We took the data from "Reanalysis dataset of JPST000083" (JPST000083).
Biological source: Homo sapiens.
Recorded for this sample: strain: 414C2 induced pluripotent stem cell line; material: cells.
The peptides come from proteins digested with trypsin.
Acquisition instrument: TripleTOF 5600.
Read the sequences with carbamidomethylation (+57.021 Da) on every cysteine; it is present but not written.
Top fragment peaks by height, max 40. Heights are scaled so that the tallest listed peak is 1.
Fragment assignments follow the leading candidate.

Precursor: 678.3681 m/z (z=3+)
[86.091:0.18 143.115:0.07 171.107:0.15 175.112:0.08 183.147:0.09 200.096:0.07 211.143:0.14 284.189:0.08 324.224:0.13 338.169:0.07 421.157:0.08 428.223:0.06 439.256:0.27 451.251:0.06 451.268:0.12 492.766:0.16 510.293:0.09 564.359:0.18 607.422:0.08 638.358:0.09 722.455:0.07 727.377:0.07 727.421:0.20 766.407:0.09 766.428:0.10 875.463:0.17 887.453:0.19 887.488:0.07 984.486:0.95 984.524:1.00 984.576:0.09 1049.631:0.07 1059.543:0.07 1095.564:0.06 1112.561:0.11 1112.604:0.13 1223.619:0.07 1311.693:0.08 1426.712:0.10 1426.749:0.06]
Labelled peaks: 451.27 -> y3, 564.36 -> y4, 727.42 -> y5, 887.45 -> y6, 984.49 -> y7, 492.77 -> y7²⁺, 1112.56 -> y8, 1426.71 -> y11, 875.46 -> y14²⁺, 607.42 -> b6, 722.46 -> b7, 1223.62 -> y9-NH3, 421.16 -> internal PCY, 439.26 -> internal PLLD, 510.29 -> internal PLLDA, 638.36 -> internal PLLDAQ
Proposed sequence: AVLPLLDAQQPCYLLYR (99%)
PTMs: only the fixed ones; Precursor error: +0.4 ppm; Matched intensity: 49%; Cleavages seen: 9 of 16; Precursor neutral mass: 2032.082 Da; Order taken from the database: A1-L3, P4-L6, A8-Q9, L15-R17